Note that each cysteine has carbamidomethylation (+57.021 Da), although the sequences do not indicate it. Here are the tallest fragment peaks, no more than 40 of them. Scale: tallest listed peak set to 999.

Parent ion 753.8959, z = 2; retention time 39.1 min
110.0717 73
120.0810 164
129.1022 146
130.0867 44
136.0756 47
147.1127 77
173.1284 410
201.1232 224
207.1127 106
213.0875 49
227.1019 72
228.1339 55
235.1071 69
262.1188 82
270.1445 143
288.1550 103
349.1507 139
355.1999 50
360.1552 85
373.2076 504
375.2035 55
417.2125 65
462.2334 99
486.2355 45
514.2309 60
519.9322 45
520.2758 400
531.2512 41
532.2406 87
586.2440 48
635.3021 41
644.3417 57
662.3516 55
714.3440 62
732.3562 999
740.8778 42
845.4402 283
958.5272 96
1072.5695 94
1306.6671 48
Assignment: SLSFNLIPDFPEK (confident, 99%)
Precursor error: +0.4 ppm
Share of listed intensity explained: 93%
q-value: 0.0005
Source protein: Thiol proteinase inhibitor (KNG1, A0A384D9F9)
Residues: 584-596
Cleavage: one end was not made by the enzyme
Assignments: y1 (147.1127), y3 (373.2076), y4 (520.2758), y5 (635.3021), y6 (732.3562), y7 (845.4402), y8 (958.5272), y9 (1072.5695), y11 (1306.6671), b2 (201.1232), b3 (288.1550), b6 (662.3516), y1-H2O (129.1022), y1-NH3 (130.0867), y3-H2O (355.1999), y6-H2O (714.3440), b3-H2O (270.1445), b4-H2O (417.2125), b5-H2O (531.2512), b5-NH3 (532.2406), b6-H2O (644.3417), a2 (173.1284), SF-CO internal (207.1127), PD internal (213.0875), PE internal (227.1019), NL internal (228.1339), SF internal (235.1071), FN internal (262.1188), SFN internal (349.1507), PDF internal (360.1552), FNL internal (375.2035), LSFN internal (462.2334), F immonium (120.0810)

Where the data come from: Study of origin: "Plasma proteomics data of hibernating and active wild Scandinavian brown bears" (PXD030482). The sample was taken from Ursus arctos arctos. The sample: material: blood plasma (EDTA); extract: 50K MWCO filter permeate. Digest: trypsin. Acquired on Q Exactive HF with HCD.